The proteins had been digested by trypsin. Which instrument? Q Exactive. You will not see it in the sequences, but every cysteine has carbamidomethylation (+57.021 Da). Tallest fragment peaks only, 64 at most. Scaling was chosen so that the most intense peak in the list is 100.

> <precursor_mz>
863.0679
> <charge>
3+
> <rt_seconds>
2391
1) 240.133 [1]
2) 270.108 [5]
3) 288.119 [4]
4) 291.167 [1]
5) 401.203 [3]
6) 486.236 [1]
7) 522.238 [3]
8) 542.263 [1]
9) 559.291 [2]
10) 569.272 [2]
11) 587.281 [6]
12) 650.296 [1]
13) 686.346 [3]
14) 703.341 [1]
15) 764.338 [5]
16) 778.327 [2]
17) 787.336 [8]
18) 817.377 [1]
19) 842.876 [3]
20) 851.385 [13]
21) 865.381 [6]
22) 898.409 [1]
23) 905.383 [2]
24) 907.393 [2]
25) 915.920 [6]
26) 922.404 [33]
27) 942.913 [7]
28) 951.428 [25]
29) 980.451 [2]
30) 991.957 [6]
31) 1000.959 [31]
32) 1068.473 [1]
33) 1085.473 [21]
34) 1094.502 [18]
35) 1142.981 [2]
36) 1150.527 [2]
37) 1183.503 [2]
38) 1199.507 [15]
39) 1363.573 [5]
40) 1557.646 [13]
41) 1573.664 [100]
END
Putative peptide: ASELWVAEKPNYNYGTNQCASGK
Probability correct: 99%
PTMs: only the fixed ones | Molecular formula: C112H167N31O38S | Monoisotopic mass: 2586.1809 Da | Precursor error: +0.4 ppm | Matched intensity: 87% | Bond coverage: 15 of 22 | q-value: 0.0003 | Precursor neutral mass: 2586.182 Da | Stretches of unproven order: A1-E3, P10-Y12, C19-A20, S21-K23
Fragment matches: 291.167 = y3 | 522.238 = y5 | 650.296 = y6 | 764.338 = y7 | 865.381 = y8 | 922.404 = y9 | 1085.473 = y10 | 1199.507 = y11 | 1573.664 = y14 | 787.336 = y14^2 | 851.385 = y15^2 | 915.920 = y16^2 | 951.428 = y17^2 | 1000.959 = y18^2 | 1150.527 = y20^2 | 288.119 = b3 | 401.203 = b4 | 587.281 = b5 | 686.346 = b6 | 905.383 = y9-NH3 | 778.327 = y14-H2O^2 | 842.876 = y15-NH3^2 | 907.393 = y16-NH3^2 | 942.913 = y17-NH3^2 | 991.957 = y18-H2O^2 | 270.108 = b3-H2O | 569.272 = b5-H2O | 559.291 = a5 | 486.236 = int. WVAE